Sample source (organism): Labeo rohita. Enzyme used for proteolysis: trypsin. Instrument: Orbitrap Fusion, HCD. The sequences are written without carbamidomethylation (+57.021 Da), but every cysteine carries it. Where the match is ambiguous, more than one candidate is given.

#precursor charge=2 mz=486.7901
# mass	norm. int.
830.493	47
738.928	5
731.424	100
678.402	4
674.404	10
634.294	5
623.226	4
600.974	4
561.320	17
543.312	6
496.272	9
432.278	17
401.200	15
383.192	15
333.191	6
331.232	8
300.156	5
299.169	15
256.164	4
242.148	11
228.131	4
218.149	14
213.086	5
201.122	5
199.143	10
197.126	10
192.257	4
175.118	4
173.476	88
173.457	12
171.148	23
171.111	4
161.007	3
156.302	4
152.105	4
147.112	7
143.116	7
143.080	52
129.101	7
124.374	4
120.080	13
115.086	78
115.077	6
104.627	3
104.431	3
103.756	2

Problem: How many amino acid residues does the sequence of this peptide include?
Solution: 9 residues.

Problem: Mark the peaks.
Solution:
y1 +K 147.11
y2 +A 218.15
y3 +I 331.23
y4 +T 432.28
y5 +E 561.32
y6 +L 674.40
y7 +G 731.42
y8 +V 830.49
b1 +[Carbamyl]-V 143.08
b2 +V 242.15
b3 +G 299.17
y1-H2O 129.10
y2-NH3 201.12
y5-H2O 543.31
a1 115.09
int. GL-CO 143.12
int. GL 171.11
int. GLE 300.16
int. GLET 401.20

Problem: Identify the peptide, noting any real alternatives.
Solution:
- [Carbamyl]-VVGLETIAK (strong)

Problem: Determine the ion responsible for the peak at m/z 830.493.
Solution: For m/z 830.493, the assignment is y8: the last 8 residues (VGLETIAK), charge 1+.